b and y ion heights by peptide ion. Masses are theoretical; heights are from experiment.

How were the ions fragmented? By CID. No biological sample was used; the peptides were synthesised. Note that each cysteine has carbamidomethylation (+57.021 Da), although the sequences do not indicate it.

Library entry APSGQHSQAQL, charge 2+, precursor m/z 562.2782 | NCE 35
169.097 1 b2
256.129 1 b3
260.160 4 y2
313.151 1 b4
331.198 4 y3
333.154 1 b7^2
342.177 1 y6^2
397.183 4 b8^2
406.206 1 y7^2
432.702 6 b9^2
441.209 20 b5
459.256 1 y4
478.233 3 y9^2
496.731 100 b10^2
526.760 8 y10^2
546.288 2 y5
578.268 5 b6
665.300 2 b7
683.347 3 y6
793.359 11 b8
811.406 1 y7
864.396 17 b9
868.427 2 y8
955.459 3 y9
992.454 1 b10
1052.512 1 y10

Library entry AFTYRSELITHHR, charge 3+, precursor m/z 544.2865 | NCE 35
175.119 9 y1
219.113 5 b2
225.122 5 y3^2
275.646 11 y4^2
312.178 11 y2
320.160 2 b3
320.166 2 b5^2
332.188 4 y5^2
388.730 13 y6^2
428.203 3 b7^2
449.237 22 y3
453.251 2 y7^2
483.224 2 b4
484.745 5 b8^2
496.767 4 y8^2
541.287 1 b9^2
550.284 18 y4
639.325 3 b5
656.349 15 y10^2
660.341 6 b11^2
663.369 12 y5
706.873 100 y11^2
726.357 2 b6
728.870 9 b12^2
776.453 3 y6
780.408 8 y12^2
855.400 13 b7
905.495 1 y7
968.484 16 b8
992.527 1 y8
1081.568 5 b9
1148.628 1 y9
1182.615 2 b10
1319.674 1 b11

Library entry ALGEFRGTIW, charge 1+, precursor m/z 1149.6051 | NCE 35
371.193 1 b4
419.229 1 y3
476.250 1 y4
518.261 2 b5
632.352 6 y5
674.362 26 b6
731.383 3 b7
779.420 100 y6
832.431 13 b8
908.462 2 y7
945.515 31 b9
965.484 8 y8
1078.568 2 y9

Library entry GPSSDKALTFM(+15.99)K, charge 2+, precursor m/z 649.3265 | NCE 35
242.114 13 b3
294.148 29 y2
322.156 1 b7^2
329.146 6 b4
378.698 2 b8^2
429.222 2 b9^2
441.217 55 y3
444.173 57 b5
485.257 4 y8^2
528.773 61 y9^2
542.264 95 y4
572.267 66 b6
572.289 66 y10^2
576.274 15 b11^2
620.816 52 y11^2
643.305 35 b7
655.348 14 y5
726.385 90 y6
756.389 100 b8
854.480 70 y7
857.436 50 b9
969.507 19 y8
1004.505 64 b10
1056.539 30 y9
1143.571 23 y10
1151.540 42 b11

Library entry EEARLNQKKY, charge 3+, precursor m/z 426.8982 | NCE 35
182.081 1 y1
219.639 1 y3^2
259.092 1 b2
283.668 1 y4^2
310.176 1 y2
330.130 1 b3
340.690 1 y5^2
357.182 1 b6^2
397.232 1 y6^2
421.212 100 b7^2
438.271 1 y3
475.283 1 y7^2
485.259 1 b8^2
486.231 1 b4
510.801 1 y8^2
549.307 3 b9^2
566.330 1 y4
575.322 1 y9^2
599.315 1 b5
680.373 1 y5
713.358 1 b6
793.457 1 y6
841.416 1 b7
969.511 1 b8